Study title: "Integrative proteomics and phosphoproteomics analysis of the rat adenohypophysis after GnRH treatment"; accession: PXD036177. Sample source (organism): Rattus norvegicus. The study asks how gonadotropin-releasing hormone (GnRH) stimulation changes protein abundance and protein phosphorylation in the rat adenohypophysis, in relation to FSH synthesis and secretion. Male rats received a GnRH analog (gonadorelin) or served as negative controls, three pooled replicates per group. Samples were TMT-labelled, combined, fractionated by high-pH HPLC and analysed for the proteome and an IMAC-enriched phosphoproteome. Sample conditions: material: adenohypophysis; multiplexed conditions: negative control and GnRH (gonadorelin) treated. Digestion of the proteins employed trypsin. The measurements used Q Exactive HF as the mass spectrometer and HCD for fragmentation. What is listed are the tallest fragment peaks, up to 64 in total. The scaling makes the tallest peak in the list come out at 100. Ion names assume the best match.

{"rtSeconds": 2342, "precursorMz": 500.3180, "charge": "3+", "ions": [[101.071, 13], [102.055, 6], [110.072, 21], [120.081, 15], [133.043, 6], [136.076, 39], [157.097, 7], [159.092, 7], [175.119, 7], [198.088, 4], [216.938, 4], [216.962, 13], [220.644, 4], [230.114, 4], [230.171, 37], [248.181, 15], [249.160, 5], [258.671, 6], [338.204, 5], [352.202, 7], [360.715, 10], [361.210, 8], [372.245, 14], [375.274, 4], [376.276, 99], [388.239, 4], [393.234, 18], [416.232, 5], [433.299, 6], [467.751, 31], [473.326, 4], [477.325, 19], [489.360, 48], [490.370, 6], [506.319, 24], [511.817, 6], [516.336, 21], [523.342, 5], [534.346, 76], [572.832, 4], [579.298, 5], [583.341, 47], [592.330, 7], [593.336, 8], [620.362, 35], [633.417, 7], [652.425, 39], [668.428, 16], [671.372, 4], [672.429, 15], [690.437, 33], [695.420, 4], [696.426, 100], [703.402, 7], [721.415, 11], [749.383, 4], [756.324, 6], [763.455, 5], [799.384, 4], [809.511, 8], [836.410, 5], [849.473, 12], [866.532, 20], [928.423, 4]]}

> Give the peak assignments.
376.276,y1
477.325,y2
534.346,y3
633.417,y4
690.437,y5
372.245,b2
583.341,b5
696.426,b6
809.511,b7
866.532,b8
516.336,y3-H2O
258.671,y3-H2O 2+
672.429,y5-H2O
668.428,a6
157.097,int. GV
230.171,whole tag

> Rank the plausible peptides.
[TMT6plex]-AAPGGLIGVGTK[TMT6plex] [99%]

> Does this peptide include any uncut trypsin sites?
No.

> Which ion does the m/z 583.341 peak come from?
m/z 583.341 represents b5, namely the first 5 residues (AAPGG), charge 1+.

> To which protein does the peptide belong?
Eukaryotic translation initiation factor 2 subunit 3, X-linked (Eif2s3, P81795), residues 331 to 342; it is shared, with other genes numbering 1.